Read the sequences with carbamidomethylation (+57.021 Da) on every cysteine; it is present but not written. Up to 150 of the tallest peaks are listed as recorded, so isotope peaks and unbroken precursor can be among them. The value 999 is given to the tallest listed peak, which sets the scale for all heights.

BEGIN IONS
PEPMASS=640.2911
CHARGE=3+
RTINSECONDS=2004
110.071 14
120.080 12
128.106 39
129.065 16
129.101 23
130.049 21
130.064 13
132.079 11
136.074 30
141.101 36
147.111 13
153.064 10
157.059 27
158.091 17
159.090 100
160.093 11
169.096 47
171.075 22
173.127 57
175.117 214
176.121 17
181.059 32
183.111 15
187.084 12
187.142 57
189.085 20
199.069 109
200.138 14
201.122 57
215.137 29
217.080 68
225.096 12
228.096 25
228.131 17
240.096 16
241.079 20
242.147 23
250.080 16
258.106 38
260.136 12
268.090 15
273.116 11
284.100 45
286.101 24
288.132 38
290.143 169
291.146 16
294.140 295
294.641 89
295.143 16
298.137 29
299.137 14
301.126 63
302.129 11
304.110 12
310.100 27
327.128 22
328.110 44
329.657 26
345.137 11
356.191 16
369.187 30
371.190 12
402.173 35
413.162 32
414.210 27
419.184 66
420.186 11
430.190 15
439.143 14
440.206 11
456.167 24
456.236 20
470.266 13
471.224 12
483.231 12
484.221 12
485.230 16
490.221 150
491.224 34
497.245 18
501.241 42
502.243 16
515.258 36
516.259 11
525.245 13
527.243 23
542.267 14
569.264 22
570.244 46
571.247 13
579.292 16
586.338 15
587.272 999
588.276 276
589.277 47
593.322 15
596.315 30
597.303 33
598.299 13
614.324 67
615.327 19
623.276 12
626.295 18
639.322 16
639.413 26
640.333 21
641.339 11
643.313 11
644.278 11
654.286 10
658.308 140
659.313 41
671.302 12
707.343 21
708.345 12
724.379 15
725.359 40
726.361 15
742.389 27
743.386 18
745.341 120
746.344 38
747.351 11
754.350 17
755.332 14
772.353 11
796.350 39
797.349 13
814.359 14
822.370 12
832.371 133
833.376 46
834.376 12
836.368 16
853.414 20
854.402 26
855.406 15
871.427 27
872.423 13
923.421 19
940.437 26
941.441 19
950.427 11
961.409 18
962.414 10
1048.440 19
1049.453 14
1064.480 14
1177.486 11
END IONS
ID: VTWNLQESESSAPAEDR, firm
Modifications: none
Elemental formula: C80H123N23O32
Theoretical neutral mass: 1917.8704 Da
Share of listed intensity explained: 79%
Source protein: PHD and RING finger domain-containing protein 1 (PHRF1, Q9P1Y6)
Position in protein: 1403-1419
Precursor neutral mass: 1917.851 Da
Order taken from the database: V1-T2, W3-N4
Peak identities: 141.101 is int(AP-CO), 158.091 is y1-NH3, 159.090 is imm(W), 160.093 is imm(W) 13C, 169.096 is int(AP), 173.127 is a2, 175.117 is y1, 176.121 is y1 13C, 183.111 is b2-H2O, 189.085 is int(ES-CO), 199.069 is int(ES-H2O), 200.138 is int(NL-CO), 201.122 is b2, 217.080 is int(ES), 228.131 is int(NL), 240.096 is int(QE-H2O), 242.147 is int(LQ), 258.106 is int(QE), 260.136 is int(TW-CO), 273.116 is y2-NH3, 286.101 is int(SES-H2O), 288.132 is int(TW), 290.143 is y2, 291.146 is y2 13C, 294.140 is y5^2+, 294.641 is y5^2+ 13C, 295.143 is y5^2+ 13C2, 298.137 is int(PAE), 301.126 is int(WN), 302.129 is int(WN) 13C, 304.110 is int(SES), 327.128 is int(QES-H2O), 329.657 is y6^2+, 345.137 is int(QES), 356.191 is int(NLQ), 369.187 is b3-H2O, 371.190 is int(LQE), 402.173 is int(TWN), 413.162 is int(PAED), 414.210 is int(WNL), 419.184 is y3, 420.186 is y3 13C, 483.231 is b4-H2O, 485.230 is int(NLQE), 490.221 is y4, 491.224 is y4 13C, 501.241 is b4, 502.243 is b4 13C, 515.258 is int(TWNL), 516.259 is int(TWNL) 13C, 542.267 is int(WNLQ), 569.264 is y5-H2O, 570.244 is y5-NH3, 571.247 is y5-NH3 13C, 587.272 is y5, 588.276 is y5 13C, 589.277 is y5 13C2, 596.315 is b5-H2O, 597.303 is b5-NH3, 614.324 is b5, 615.327 is b5 13C, 658.308 is y6, 659.313 is y6 13C, 725.359 is b6-NH3, 726.361 is b6-NH3 13C, 745.341 is y7, 746.344 is y7 13C, 747.351 is y7 13C2, 814.359 is y8-H2O, 832.371 is y8, 833.376 is y8 13C, 834.376 is y8 13C2, 853.414 is b7-H2O, 854.402 is b7-NH3, 855.406 is b7-NH3 13C, 871.427 is b7, 872.423 is b7 13C, 940.437 is b8-H2O, 941.441 is b8-H2O 13C, 961.409 is y9, 962.414 is y9 13C, 1048.440 is y10, 1177.486 is y11

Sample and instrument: Material from Homo sapiens was analysed. Enzymatic digestion was performed using trypsin. The fragments were produced by HCD.